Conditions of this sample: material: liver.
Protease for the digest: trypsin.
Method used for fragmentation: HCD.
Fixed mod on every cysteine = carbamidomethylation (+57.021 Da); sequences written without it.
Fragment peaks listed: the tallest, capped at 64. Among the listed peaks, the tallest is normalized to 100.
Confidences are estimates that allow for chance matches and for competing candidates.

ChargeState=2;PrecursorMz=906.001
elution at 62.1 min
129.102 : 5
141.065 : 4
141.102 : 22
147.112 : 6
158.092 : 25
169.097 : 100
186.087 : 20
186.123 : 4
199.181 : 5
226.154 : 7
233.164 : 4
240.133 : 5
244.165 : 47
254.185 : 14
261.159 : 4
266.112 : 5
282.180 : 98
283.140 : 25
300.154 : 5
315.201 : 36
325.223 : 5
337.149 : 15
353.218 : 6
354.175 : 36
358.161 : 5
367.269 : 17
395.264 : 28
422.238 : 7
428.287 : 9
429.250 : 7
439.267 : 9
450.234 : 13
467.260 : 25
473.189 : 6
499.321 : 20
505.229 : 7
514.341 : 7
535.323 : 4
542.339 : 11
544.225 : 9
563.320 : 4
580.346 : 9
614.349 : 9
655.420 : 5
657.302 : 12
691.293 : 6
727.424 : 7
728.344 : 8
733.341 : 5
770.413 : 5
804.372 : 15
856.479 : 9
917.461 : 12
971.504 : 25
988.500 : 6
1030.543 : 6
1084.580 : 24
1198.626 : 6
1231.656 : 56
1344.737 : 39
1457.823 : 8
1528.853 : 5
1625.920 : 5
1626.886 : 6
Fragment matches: y1 +K = 147.11, y2 +P = 244.17, y3 +A = 315.20, y4 +I = 428.29, y5 +A = 499.32, y6 +D = 614.35, y8 +EL = 856.48, y9 +D = 971.50, y11 +FI = 1231.66, y12 +I = 1344.74, y13 +I = 1457.82, y14 +A = 1528.85, y15 +P = 1625.92, b2 +NA = 186.09, b3 +P = 283.14, b4 +A = 354.18, b5 +I = 467.26, b6 +I = 580.35, y1-H2O = 129.10, y2-H2O = 226.15, b3-NH3 = 266.11, b4-NH3 = 337.15, b5-NH3 = 450.23, b6-NH3 = 563.32, a2 = 158.09, a5 = 439.27, int. AP-CO = 141.10, int. AP = 169.10, int. IF-CO = 233.16, int. APA = 240.13, int. IF = 261.16, int. PAI = 282.18, int. LDA = 300.15, int. APAI = 353.22, int. IDE = 358.16, int. PAII = 395.26, int. DELD = 473.19, int. FIDE = 505.23, int. PAIIFI = 655.42
Interpretation: NAPAIIFIDELDAIAPK [99%]
Mods: none; Intensity explained: 78%; Cleavages seen: 13 of 16; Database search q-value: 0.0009; Observed mass: 1809.987 Da